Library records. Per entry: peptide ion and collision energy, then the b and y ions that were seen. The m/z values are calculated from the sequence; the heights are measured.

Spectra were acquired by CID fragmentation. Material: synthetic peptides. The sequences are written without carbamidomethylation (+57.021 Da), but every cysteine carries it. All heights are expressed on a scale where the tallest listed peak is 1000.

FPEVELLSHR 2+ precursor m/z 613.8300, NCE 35
m/z 1079.584; relInt 28; label y9 | m/z 1052.541; relInt 45; label b9
m/z 982.532; relInt 306; label y8 | m/z 915.482; relInt 13; label b8
m/z 853.489; relInt 315; label y7 | m/z 828.450; relInt 89; label b7
m/z 754.421; relInt 453; label y6 | m/z 715.366; relInt 82; label b6
m/z 625.378; relInt 245; label y5 | m/z 602.282; relInt 68; label b5
m/z 540.296; relInt 1000; label y9^2 | m/z 526.774; relInt 2; label b9^2
m/z 512.294; relInt 227; label y4 | m/z 491.769; relInt 119; label y8^2
m/z 473.239; relInt 85; label b4 | m/z 427.248; relInt 22; label y7^2
m/z 399.210; relInt 290; label y3 | m/z 377.714; relInt 6; label y6^2
m/z 374.171; relInt 121; label b3 | m/z 313.193; relInt 5; label y5^2
m/z 312.178; relInt 51; label y2 | m/z 245.128; relInt 74; label b2
m/z 175.119; relInt 12; label y1

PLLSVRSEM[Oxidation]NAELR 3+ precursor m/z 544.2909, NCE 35
m/z 1214.620; relInt 1; label b11 | m/z 1143.583; relInt 1; label b10
m/z 1029.540; relInt 2; label b9 | m/z 965.436; relInt 3; label y8
m/z 882.504; relInt 3; label b8 | m/z 878.404; relInt 2; label y7
m/z 767.406; relInt 199; label y13^2 | m/z 753.462; relInt 2; label b7
m/z 749.361; relInt 8; label y6 | m/z 728.877; relInt 3; label b13^2
m/z 710.864; relInt 1000; label y12^2 | m/z 672.335; relInt 57; label b12^2
m/z 666.430; relInt 3; label b6 | m/z 654.322; relInt 290; label y11^2
m/z 610.806; relInt 46; label y10^2 | m/z 607.814; relInt 18; label b11^2
m/z 602.326; relInt 43; label y5 | m/z 572.295; relInt 10; label b10^2
m/z 561.272; relInt 22; label y9^2 | m/z 510.329; relInt 5; label b5
m/z 488.283; relInt 6; label y4 | m/z 441.756; relInt 10; label b8^2
m/z 417.246; relInt 9; label y3 | m/z 411.260; relInt 6; label b4
m/z 377.235; relInt 2; label b7^2 | m/z 375.184; relInt 4; label y6^2
m/z 333.719; relInt 2; label b6^2 | m/z 324.228; relInt 24; label b3
m/z 301.666; relInt 1; label y5^2 | m/z 288.203; relInt 61; label y2
m/z 211.144; relInt 78; label b2 | m/z 209.126; relInt 1; label y3^2
m/z 175.119; relInt 7; label y1

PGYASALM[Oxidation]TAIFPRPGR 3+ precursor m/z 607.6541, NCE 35
m/z 1492.762; relInt 1; label b14 | m/z 1345.741; relInt 1; label y12
m/z 1239.608; relInt 3; label b12 | m/z 1092.539; relInt 13; label b11
m/z 1014.584; relInt 3; label y9 | m/z 979.455; relInt 9; label b10
m/z 913.537; relInt 11; label y8 | m/z 908.418; relInt 7; label b9
m/z 862.451; relInt 633; label y16^2 | m/z 842.500; relInt 11; label y7
m/z 833.940; relInt 590; label y15^2 | m/z 823.922; relInt 20; label b16^2
m/z 807.371; relInt 17; label b8 | m/z 795.411; relInt 16; label b15^2
m/z 752.409; relInt 677; label y14^2 | m/z 746.884; relInt 33; label b14^2
m/z 729.415; relInt 28; label y6 | m/z 716.890; relInt 1000; label y13^2
m/z 673.374; relInt 353; label y12^2 | m/z 660.335; relInt 29; label b7
m/z 637.856; relInt 236; label y11^2 | m/z 582.347; relInt 52; label y5
m/z 581.313; relInt 208; label y10^2 | m/z 547.251; relInt 43; label b6
m/z 507.796; relInt 104; label y9^2 | m/z 485.294; relInt 15; label y4
m/z 476.214; relInt 51; label b5 | m/z 457.272; relInt 40; label y8^2
m/z 421.753; relInt 39; label y7^2 | m/z 389.182; relInt 129; label b4
m/z 365.211; relInt 54; label y6^2 | m/z 329.193; relInt 21; label y3
m/z 318.145; relInt 161; label b3 | m/z 291.677; relInt 27; label y5^2
m/z 243.151; relInt 8; label y4^2 | m/z 175.119; relInt 5; label y1

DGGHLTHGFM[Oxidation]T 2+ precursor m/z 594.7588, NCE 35
m/z 1073.483; relInt 1; label y10 | m/z 1069.452; relInt 6; label b10
m/z 1016.462; relInt 2; label y9 | m/z 959.440; relInt 4; label y8
m/z 922.417; relInt 173; label b9 | m/z 822.381; relInt 77; label y7
m/z 775.348; relInt 47; label b8 | m/z 718.327; relInt 96; label b7
m/z 709.297; relInt 84; label y6 | m/z 608.250; relInt 46; label y5
m/z 581.268; relInt 45; label b6 | m/z 537.245; relInt 190; label y10^2
m/z 535.230; relInt 1000; label b10^2 | m/z 508.735; relInt 32; label y9^2
m/z 480.224; relInt 126; label y8^2 | m/z 480.220; relInt 126; label b5
m/z 471.191; relInt 34; label y4 | m/z 461.712; relInt 191; label b9^2
m/z 414.169; relInt 15; label y3 | m/z 411.694; relInt 2; label y7^2
m/z 388.178; relInt 34; label b8^2 | m/z 367.136; relInt 60; label b4
m/z 359.667; relInt 4; label b7^2 | m/z 355.152; relInt 1; label y6^2
m/z 291.138; relInt 1; label b6^2 | m/z 267.101; relInt 56; label y2
m/z 230.077; relInt 2; label b3 | m/z 173.056; relInt 1; label b2

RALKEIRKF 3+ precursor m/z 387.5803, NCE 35
m/z 1004.625; relInt 1; label y8 | m/z 933.588; relInt 5; label y7
m/z 867.552; relInt 1; label b7 | m/z 820.504; relInt 8; label y6
m/z 711.451; relInt 6; label b6 | m/z 692.409; relInt 276; label y5
m/z 598.367; relInt 349; label b5 | m/z 563.366; relInt 455; label y4
m/z 502.816; relInt 43; label y8^2 | m/z 498.327; relInt 891; label b8^2
m/z 469.325; relInt 631; label b4 | m/z 467.298; relInt 13; label y7^2
m/z 450.282; relInt 146; label y3 | m/z 434.280; relInt 164; label b7^2
m/z 410.756; relInt 53; label y6^2 | m/z 356.229; relInt 51; label b6^2
m/z 346.708; relInt 342; label y5^2 | m/z 341.230; relInt 517; label b3
m/z 299.687; relInt 387; label b5^2 | m/z 294.181; relInt 56; label y2
m/z 282.187; relInt 1000; label y4^2 | m/z 235.166; relInt 63; label b4^2
m/z 228.146; relInt 78; label b2 | m/z 225.645; relInt 11; label y3^2
m/z 171.118; relInt 1; label b3^2 | m/z 166.086; relInt 185; label y1

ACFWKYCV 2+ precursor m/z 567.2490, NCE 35
m/z 1016.412; relInt 102; label b7 | m/z 902.423; relInt 1000; label y6
m/z 856.381; relInt 198; label b6 | m/z 755.354; relInt 538; label y5
m/z 693.318; relInt 66; label b5 | m/z 531.730; relInt 174; label y7^2
m/z 508.710; relInt 475; label b7^2 | m/z 441.180; relInt 89; label y3
m/z 428.694; relInt 39; label b6^2 | m/z 379.143; relInt 213; label b3
m/z 378.181; relInt 8; label y5^2 | m/z 347.163; relInt 11; label b5^2
m/z 285.141; relInt 10; label y4^2 | m/z 278.117; relInt 109; label y2
m/z 232.075; relInt 292; label b2

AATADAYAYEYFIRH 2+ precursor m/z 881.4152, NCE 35
m/z 1619.749; relInt 10; label y13 | m/z 1606.754; relInt 301; label b14
m/z 1518.701; relInt 39; label y12 | m/z 1450.652; relInt 47; label b13
m/z 1447.664; relInt 153; label y11 | m/z 1337.568; relInt 56; label b12
m/z 1332.637; relInt 281; label y10 | m/z 1261.600; relInt 556; label y9
m/z 1190.500; relInt 62; label b11 | m/z 1098.537; relInt 967; label y8
m/z 1027.500; relInt 1000; label y7 | m/z 1027.437; relInt 1000; label b10
m/z 898.394; relInt 34; label b9 | m/z 864.436; relInt 402; label y6
m/z 845.897; relInt 29; label y14^2 | m/z 810.378; relInt 299; label y13^2
m/z 803.880; relInt 60; label b14^2 | m/z 759.854; relInt 141; label y12^2
m/z 735.394; relInt 593; label y5 | m/z 735.331; relInt 593; label b8
m/z 724.336; relInt 94; label y11^2 | m/z 666.822; relInt 171; label y10^2
m/z 664.294; relInt 89; label b7 | m/z 631.304; relInt 21; label y9^2
m/z 572.330; relInt 320; label y4 | m/z 514.253; relInt 10; label y7^2
m/z 501.230; relInt 50; label b6 | m/z 430.193; relInt 47; label b5
m/z 425.262; relInt 111; label y3 | m/z 315.166; relInt 12; label b4
m/z 312.178; relInt 132; label y2

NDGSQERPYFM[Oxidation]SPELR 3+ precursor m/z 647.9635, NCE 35
m/z 1428.585; relInt 1; label b12 | m/z 1341.553; relInt 1; label b11
m/z 1194.517; relInt 4; label b10 | m/z 1155.550; relInt 17; label y9
m/z 1058.498; relInt 7; label y8 | m/z 1047.449; relInt 14; label b9
m/z 914.420; relInt 57; label y15^2 | m/z 895.434; relInt 26; label y7
m/z 884.386; relInt 6; label b15^2 | m/z 884.386; relInt 6; label b8
m/z 856.907; relInt 1000; label y14^2 | m/z 828.396; relInt 246; label y13^2
m/z 827.844; relInt 42; label b14^2 | m/z 787.333; relInt 49; label b7
m/z 784.880; relInt 401; label y12^2 | m/z 763.322; relInt 6; label b13^2
m/z 748.366; relInt 76; label y6 | m/z 720.851; relInt 402; label y11^2
m/z 714.796; relInt 45; label b12^2 | m/z 671.280; relInt 43; label b11^2
m/z 656.329; relInt 194; label y10^2 | m/z 631.232; relInt 103; label b6
m/z 601.330; relInt 132; label y5 | m/z 597.762; relInt 54; label b10^2
m/z 578.279; relInt 167; label y9^2 | m/z 514.298; relInt 82; label y4
m/z 502.189; relInt 25; label b5 | m/z 448.221; relInt 30; label y7^2
m/z 442.696; relInt 4; label b8^2 | m/z 417.246; relInt 3; label y3
m/z 394.170; relInt 10; label b7^2 | m/z 374.131; relInt 61; label b4
m/z 301.169; relInt 8; label y5^2 | m/z 288.203; relInt 60; label y2
m/z 287.099; relInt 20; label b3 | m/z 257.653; relInt 6; label y4^2
m/z 230.077; relInt 72; label b2

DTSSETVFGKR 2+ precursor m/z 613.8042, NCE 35
m/z 1111.574; relInt 1; label y10 | m/z 1052.490; relInt 11; label b10
m/z 1010.527; relInt 242; label y9 | m/z 924.395; relInt 104; label b9
m/z 923.495; relInt 265; label y8 | m/z 867.373; relInt 18; label b8
m/z 836.462; relInt 288; label y7 | m/z 720.305; relInt 37; label b7
m/z 707.420; relInt 695; label y6 | m/z 621.236; relInt 18; label b6
m/z 606.372; relInt 298; label y5 | m/z 556.291; relInt 1000; label y10^2
m/z 520.189; relInt 44; label b5 | m/z 507.304; relInt 707; label y4
m/z 505.767; relInt 768; label y9^2 | m/z 462.251; relInt 264; label y8^2
m/z 418.735; relInt 39; label y7^2 | m/z 391.146; relInt 13; label b4
m/z 360.235; relInt 270; label y3 | m/z 354.214; relInt 29; label y6^2
m/z 304.114; relInt 24; label b3 | m/z 303.214; relInt 36; label y2
m/z 217.082; relInt 83; label b2 | m/z 175.119; relInt 41; label y1

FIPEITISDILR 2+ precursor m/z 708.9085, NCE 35
m/z 1269.741; relInt 1; label y11 | m/z 1242.698; relInt 5; label b11
m/z 1156.657; relInt 100; label y10 | m/z 1129.614; relInt 4; label b10
m/z 1059.604; relInt 4; label y9 | m/z 1016.530; relInt 2; label b9
m/z 930.562; relInt 21; label y8 | m/z 901.503; relInt 10; label b8
m/z 817.478; relInt 47; label y7 | m/z 814.471; relInt 11; label b7
m/z 716.430; relInt 16; label y6 | m/z 701.387; relInt 7; label b6
m/z 635.374; relInt 2; label y11^2 | m/z 603.346; relInt 39; label y5
m/z 600.339; relInt 19; label b5 | m/z 578.832; relInt 1000; label y10^2
m/z 530.306; relInt 1; label y9^2 | m/z 516.314; relInt 22; label y4
m/z 487.255; relInt 4; label b4 | m/z 465.785; relInt 1; label y8^2
m/z 401.287; relInt 6; label y3 | m/z 358.213; relInt 1; label b3
m/z 288.203; relInt 4; label y2 | m/z 261.160; relInt 15; label b2

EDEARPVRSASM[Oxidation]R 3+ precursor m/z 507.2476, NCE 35
m/z 1111.549; relInt 1; label b10 | m/z 919.478; relInt 2; label y8
m/z 822.425; relInt 1; label y7 | m/z 797.379; relInt 3; label b7
m/z 723.357; relInt 2; label y6 | m/z 698.310; relInt 2; label b6
m/z 695.846; relInt 10; label y12^2 | m/z 673.312; relInt 63; label b12^2
m/z 638.333; relInt 6; label y11^2 | m/z 601.258; relInt 30; label b5
m/z 599.794; relInt 13; label b11^2 | m/z 573.812; relInt 5; label y10^2
m/z 567.255; relInt 41; label y5 | m/z 556.278; relInt 9; label b10^2
m/z 538.293; relInt 3; label y9^2 | m/z 520.760; relInt 12; label b9^2
m/z 480.223; relInt 1000; label y4 | m/z 477.244; relInt 89; label b8^2
m/z 460.243; relInt 7; label y8^2 | m/z 411.716; relInt 5; label y7^2
m/z 409.186; relInt 19; label y3 | m/z 399.193; relInt 38; label b7^2
m/z 374.119; relInt 4; label b3 | m/z 349.659; relInt 1; label b6^2
m/z 322.154; relInt 11; label y2 | m/z 301.132; relInt 2; label b5^2
m/z 284.131; relInt 4; label y5^2 | m/z 245.077; relInt 5; label b2
m/z 205.097; relInt 1; label y3^2 | m/z 175.119; relInt 18; label y1

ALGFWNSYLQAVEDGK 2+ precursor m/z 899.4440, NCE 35
m/z 1651.775; relInt 20; label b15 | m/z 1613.759; relInt 74; label y14
m/z 1594.754; relInt 108; label b14 | m/z 1556.738; relInt 23; label y13
m/z 1479.727; relInt 126; label b13 | m/z 1409.670; relInt 750; label y12
m/z 1350.684; relInt 427; label b12 | m/z 1251.616; relInt 184; label b11
m/z 1223.590; relInt 1000; label y11 | m/z 1180.579; relInt 216; label b10
m/z 1109.547; relInt 793; label y10 | m/z 1052.520; relInt 177; label b9
m/z 1022.515; relInt 486; label y9 | m/z 939.436; relInt 131; label b8
m/z 863.925; relInt 41; label y15^2 | m/z 859.452; relInt 717; label y8
m/z 807.383; relInt 246; label y14^2 | m/z 778.873; relInt 117; label y13^2
m/z 776.373; relInt 92; label b7 | m/z 746.368; relInt 483; label y7
m/z 705.338; relInt 138; label y12^2 | m/z 689.341; relInt 157; label b6
m/z 618.309; relInt 636; label y6 | m/z 612.299; relInt 6; label y11^2
m/z 575.298; relInt 215; label b5 | m/z 555.277; relInt 10; label y10^2
m/z 547.272; relInt 431; label y5 | m/z 448.204; relInt 567; label y4
m/z 430.230; relInt 148; label y8^2 | m/z 389.218; relInt 84; label b4
m/z 319.161; relInt 140; label y3

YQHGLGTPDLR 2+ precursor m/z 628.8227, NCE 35
m/z 1093.575; relInt 3; label y10 | m/z 1082.526; relInt 24; label b10
m/z 969.442; relInt 572; label b9 | m/z 965.516; relInt 271; label y9
m/z 854.416; relInt 2; label b8 | m/z 828.457; relInt 442; label y8
m/z 771.436; relInt 144; label y7 | m/z 757.363; relInt 125; label b7
m/z 658.352; relInt 319; label y6 | m/z 656.315; relInt 45; label b6
m/z 601.330; relInt 214; label y5 | m/z 599.294; relInt 223; label b5
m/z 547.291; relInt 18; label y10^2 | m/z 500.283; relInt 158; label y4
m/z 486.210; relInt 50; label b4 | m/z 485.225; relInt 9; label b9^2
m/z 483.262; relInt 1000; label y9^2 | m/z 429.188; relInt 154; label b3
m/z 414.732; relInt 7; label y8^2 | m/z 403.230; relInt 9; label y3
m/z 386.222; relInt 8; label y7^2 | m/z 379.185; relInt 1; label b7^2
m/z 328.661; relInt 2; label b6^2 | m/z 301.169; relInt 3; label y5^2
m/z 300.150; relInt 2; label b5^2 | m/z 292.129; relInt 56; label b2
m/z 288.203; relInt 761; label y2 | m/z 175.119; relInt 1; label y1